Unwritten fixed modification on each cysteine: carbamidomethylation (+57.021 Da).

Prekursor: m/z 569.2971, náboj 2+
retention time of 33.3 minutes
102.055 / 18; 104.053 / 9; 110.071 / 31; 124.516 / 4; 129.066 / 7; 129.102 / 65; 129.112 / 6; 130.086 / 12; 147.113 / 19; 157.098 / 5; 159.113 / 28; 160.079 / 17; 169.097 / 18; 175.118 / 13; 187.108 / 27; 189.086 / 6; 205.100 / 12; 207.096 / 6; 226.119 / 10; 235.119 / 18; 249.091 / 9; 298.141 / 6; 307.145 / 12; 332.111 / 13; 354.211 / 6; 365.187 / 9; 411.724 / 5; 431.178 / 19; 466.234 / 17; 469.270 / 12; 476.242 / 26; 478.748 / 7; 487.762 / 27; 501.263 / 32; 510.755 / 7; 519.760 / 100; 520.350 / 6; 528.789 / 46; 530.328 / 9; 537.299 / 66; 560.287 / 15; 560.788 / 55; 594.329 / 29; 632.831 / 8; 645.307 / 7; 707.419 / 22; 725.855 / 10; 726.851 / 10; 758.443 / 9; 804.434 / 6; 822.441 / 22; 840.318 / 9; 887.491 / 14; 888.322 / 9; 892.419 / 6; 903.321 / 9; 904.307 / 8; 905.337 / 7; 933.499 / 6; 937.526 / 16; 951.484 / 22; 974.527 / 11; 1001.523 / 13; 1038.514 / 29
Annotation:
147.11,y1+
365.19,y3+
466.23,y4+
594.33,y5+
707.42,y6+
354.21,y6++
822.44,y7+
411.72,y7++
951.48,y8+
476.24,y8++
1038.51,y9+
519.76,y9++
187.11,b2+
431.18,b4+
129.10,y1-H2O+
130.09,y1-NH3+
530.33,y5-CH4SO+
758.44,y7-CH4SO+
804.43,y7-H2O+
487.76,y9-CH4SO++
510.76,y9-H2O++
169.10,b2-H2O+
298.14,b3-H2O+
159.11,a2+
537.30,precursor-CH4SO++
560.29,precursor-H2O++
560.79,precursor-NH3++
332.11,int. SED
102.06,immonium E
104.05,immonium M
Likeliest peptide: VSEDIKTAM(+15.99)K (confidence 99%)
Modifications: oxidation on M9 | Elemental formula: C47H84N12O18S | Calculated monoisotopic mass: 1136.5747 Da | Mass error: +4.3 ppm | Intensity explained: 64% | Backbone bonds with an ion: 8 of 9 | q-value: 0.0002 | Residues the ladder does not order: A8-M9

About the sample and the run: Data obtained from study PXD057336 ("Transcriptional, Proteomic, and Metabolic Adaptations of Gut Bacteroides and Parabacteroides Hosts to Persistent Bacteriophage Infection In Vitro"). The proteins had been digested by trypsin. Mass spectrometer Orbitrap Exploris 480, fragmentation HCD.